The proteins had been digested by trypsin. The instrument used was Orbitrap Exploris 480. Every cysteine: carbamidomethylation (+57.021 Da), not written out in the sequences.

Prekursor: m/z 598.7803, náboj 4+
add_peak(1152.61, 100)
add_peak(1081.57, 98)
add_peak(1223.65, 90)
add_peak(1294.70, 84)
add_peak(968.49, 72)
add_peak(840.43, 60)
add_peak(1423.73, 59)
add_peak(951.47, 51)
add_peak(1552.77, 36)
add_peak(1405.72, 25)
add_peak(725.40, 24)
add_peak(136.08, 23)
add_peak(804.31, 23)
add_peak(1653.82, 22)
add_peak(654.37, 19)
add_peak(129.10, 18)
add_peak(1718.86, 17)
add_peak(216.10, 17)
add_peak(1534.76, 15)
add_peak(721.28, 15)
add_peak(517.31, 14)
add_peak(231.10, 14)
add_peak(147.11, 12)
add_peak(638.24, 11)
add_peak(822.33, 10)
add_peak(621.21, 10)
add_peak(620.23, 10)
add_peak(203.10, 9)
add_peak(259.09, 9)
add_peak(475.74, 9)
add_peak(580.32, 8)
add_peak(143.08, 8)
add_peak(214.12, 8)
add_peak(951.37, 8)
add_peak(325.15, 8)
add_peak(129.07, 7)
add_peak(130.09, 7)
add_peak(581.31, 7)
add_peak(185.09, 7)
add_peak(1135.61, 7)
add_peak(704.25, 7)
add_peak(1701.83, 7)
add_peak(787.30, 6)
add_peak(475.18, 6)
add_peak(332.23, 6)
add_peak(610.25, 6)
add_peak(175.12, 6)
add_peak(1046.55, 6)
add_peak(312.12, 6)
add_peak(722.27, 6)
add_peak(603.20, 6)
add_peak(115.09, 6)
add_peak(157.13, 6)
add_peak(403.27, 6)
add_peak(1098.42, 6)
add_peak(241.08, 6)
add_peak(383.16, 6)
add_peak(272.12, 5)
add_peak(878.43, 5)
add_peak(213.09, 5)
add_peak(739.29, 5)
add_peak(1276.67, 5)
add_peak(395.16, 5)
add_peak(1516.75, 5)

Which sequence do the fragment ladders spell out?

The precursor at m/z 598.7803, charge 4+, has a neutral mass of 2391.092 Da.

From a start of water plus a proton (19.018), the y ions read from the C-terminal end:
y1 147.11: +128.09 = K
y3 332.23: +185.12 = a gap, perhaps G + K
y4 403.27: +71.04 = A
y5 517.31: +114.04 = N
y6 654.37: +137.06 = H
y7 725.40: +71.03 = A
y8 840.43: +115.03 = D
y9 968.49: +128.06 = Q
y10 1081.57: +113.08 = L/I
y11 1152.61: +71.04 = A
y12 1223.65: +71.04 = A
y14 1423.73: +200.08 = a gap, perhaps A + E
y15 1552.77: +129.04 = E
y16 1653.82: +101.05 = T
Beyond the last y ion, up to the whole peptide (MH+): 738.28 = a gap (residues unknown)

Series: b; read from: N-terminus; start: a proton (1.007):
b2 216.10: +215.09 = a gap, perhaps N + T, or Q + S
b? 475.18: +259.08 = a gap, perhaps C(+57.02) + V, or M + Q
b? 638.24: +163.06 = Y
b? 739.29: +101.05 = T
b? 1098.42: +359.13 = a gap (residues unknown)

b 1098.42 plus y 1423.73 differs from the neutral mass plus two protons by 129.04 = E
b 1098.42 plus y 1223.65 differs from the neutral mass plus two protons by 71.04 = A

Partial sequence: (215.09 Da)(259.08 Da)YTTEEAAALQDAHNA(185.12 Da)K. Each L may be isoleucine.

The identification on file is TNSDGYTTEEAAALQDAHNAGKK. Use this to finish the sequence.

TN accounts for the 215.09 gap (calc. 215.091).
SDG accounts for the 259.08 gap (calc. 259.080).
GK accounts for the 185.12 gap (calc. 185.116).
The whole peptide comes to 2391.094 Da, against 2391.092 measured.

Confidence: almost certain
Assignments:
* 115.09 = int. AA-CO
* 129.07 = int. AG
* 129.10 = y1-H2O
* 130.09 = y1-NH3
* 136.08 = Imm-Y
* 143.08 = int. AA
* 147.11 = y1
* 185.09 = int. TT-H2O
* 203.10 = int. TT
* 213.09 = int. TE-H2O
* 214.12 = int. AAA
* 216.10 = b2
* 231.10 = int. TE
* 241.08 = int. EE-H2O
* 259.09 = int. EE
* 272.12 = int. EAA
* 332.23 = y3
* 403.27 = y4
* 475.18 = b5
* 475.74 = y9-H2O++
* 517.31 = y5
* 610.25 = a6
* 620.23 = b6-H2O
* 621.21 = b6-NH3
* 638.24 = b6
* 654.37 = y6
* 721.28 = b7-H2O
* 725.40 = y7
* 739.29 = b7
* 822.33 = b8-H2O
* 840.43 = y8
* 951.37 = b9-H2O
* 951.47 = y9-NH3
* 968.49 = y9
* 1081.57 = y10
* 1098.42 = b10
* 1152.61 = y11
* 1223.65 = y12
* 1276.67 = y13-H2O
* 1405.72 = y14-H2O
* 1423.73 = y14
* 1534.76 = y15-H2O
* 1552.77 = y15
* 1653.82 = y16